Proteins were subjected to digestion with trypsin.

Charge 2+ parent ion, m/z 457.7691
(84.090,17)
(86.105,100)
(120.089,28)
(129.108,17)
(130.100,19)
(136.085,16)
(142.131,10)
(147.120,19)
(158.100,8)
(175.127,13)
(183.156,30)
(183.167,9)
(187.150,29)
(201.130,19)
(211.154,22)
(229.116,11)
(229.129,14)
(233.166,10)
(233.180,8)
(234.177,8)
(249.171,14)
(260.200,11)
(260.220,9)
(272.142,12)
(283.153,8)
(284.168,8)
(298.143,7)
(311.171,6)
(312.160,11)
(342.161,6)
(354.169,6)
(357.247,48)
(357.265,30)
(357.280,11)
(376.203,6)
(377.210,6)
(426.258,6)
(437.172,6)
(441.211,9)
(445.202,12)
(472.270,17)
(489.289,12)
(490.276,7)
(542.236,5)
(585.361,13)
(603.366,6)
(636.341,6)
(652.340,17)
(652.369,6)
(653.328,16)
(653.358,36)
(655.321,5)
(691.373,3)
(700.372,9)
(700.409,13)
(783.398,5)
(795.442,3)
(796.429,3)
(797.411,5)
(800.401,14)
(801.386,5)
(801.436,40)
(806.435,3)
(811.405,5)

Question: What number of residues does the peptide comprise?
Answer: 8 residues in total.

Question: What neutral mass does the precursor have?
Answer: Evaluating 2 × (m/z − 1.00728) gives 913.524 Da.

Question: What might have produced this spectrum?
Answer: ITDIDPLK (98%)

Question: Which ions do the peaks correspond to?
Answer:
- 260.200: y2
- 312.160: b3-18
- 357.247: y3
- 472.270: y4
- 585.361: y5
- 655.321: b6
- 801.436: y7

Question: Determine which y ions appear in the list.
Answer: y2, y3, y4, y5 and y7.

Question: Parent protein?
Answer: DNA polymerase III subunit alpha (dnaE, P56157, Helicobacter pylori), residues 400 to 407.

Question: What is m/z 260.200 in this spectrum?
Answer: The peak at m/z 260.200 is the ion y2, which here means the last 2 residues (LK), charge 1+.